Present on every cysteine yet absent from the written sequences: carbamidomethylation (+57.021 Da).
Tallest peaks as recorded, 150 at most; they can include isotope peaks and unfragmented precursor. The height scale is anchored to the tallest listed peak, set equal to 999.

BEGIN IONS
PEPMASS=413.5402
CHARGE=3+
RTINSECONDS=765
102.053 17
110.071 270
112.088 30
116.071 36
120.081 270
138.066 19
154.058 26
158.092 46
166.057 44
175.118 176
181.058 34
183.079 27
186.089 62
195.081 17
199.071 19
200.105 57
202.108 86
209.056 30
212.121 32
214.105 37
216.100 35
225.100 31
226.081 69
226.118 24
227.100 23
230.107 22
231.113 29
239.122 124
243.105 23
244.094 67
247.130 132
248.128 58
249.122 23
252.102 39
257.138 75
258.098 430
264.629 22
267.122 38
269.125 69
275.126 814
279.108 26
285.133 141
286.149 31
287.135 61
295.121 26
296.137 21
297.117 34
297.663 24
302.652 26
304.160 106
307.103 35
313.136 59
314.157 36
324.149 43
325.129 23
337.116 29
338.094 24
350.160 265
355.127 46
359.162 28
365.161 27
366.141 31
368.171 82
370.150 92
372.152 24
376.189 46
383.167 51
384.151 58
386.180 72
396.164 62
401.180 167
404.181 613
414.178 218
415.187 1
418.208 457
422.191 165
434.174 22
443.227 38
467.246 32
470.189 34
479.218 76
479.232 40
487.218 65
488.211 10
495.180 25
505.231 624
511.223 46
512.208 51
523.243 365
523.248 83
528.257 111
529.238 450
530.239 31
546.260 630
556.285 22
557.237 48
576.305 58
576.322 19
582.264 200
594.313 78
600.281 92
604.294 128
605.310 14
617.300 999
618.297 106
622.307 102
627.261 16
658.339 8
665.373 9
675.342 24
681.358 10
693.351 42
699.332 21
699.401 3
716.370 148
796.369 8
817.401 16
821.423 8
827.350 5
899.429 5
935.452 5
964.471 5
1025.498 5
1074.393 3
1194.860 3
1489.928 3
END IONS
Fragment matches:
- y1 +R, 175.118
- y2 +E, 304.160
- y3 +N, 418.208
- y4 +Q, 546.260
- y5 +A, 617.300
- y6 +V, 716.370
- y7 +T, 817.401
- y8 +F, 964.471
- b2 +HH, 275.126
- b2(2+), 138.066
- b3 +F, 422.191
- b4 +T, 523.243
- b5 +V, 622.307
- b6 +A, 693.351
- b8 +QN, 935.452
- y1-NH3, 158.092
- y2-H2O, 286.149
- y2-NH3, 287.135
- y3-NH3, 401.180
- y4-H2O, 528.257
- y4-NH3, 529.238
- y4-H2O(2+), 264.629
- y5-NH3, 600.281
- y6-NH3, 699.332
- b3-H2O, 404.181
- b4-H2O, 505.231
- b5-H2O, 604.294
- b5-H2O(2+), 302.652
- b6-H2O, 675.342
- a2, 247.130
- a5, 594.313
- internal AQ, 200.105
- internal NE-CO, 216.100
- internal NE-H2O, 226.081
- internal FT-H2O, 231.113
- internal NE, 244.094
- internal FT, 249.122
- internal HF-CO, 257.138
- internal HF, 285.133
- internal HFT-H2O, 368.171
- internal QNE, 372.152
- internal HFT, 386.180
- immonium E, 102.053
- immonium H, 110.071
- immonium R-NH3, 112.088
- immonium F, 120.081
- y4-NH3 M+1, 530.239
Putative peptide: HHFTVAQNER
Reliability: 99%
Mods: none
Theoretical neutral mass: 1237.5952 Da
Error: +2.9 ppm
Explained intensity: 68%
Cleavages seen: 8 of 9
Taxon: Oryctolagus cuniculus
Observed mass: 1237.599 Da

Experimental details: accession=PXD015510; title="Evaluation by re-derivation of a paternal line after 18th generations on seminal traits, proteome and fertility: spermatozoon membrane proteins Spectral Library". Taxon: Oryctolagus cuniculus cuniculus. Recorded for this sample: strain: paternal line R; material: spermatozoa. The digest was prepared with trypsin. Data were collected on TripleTOF 5600.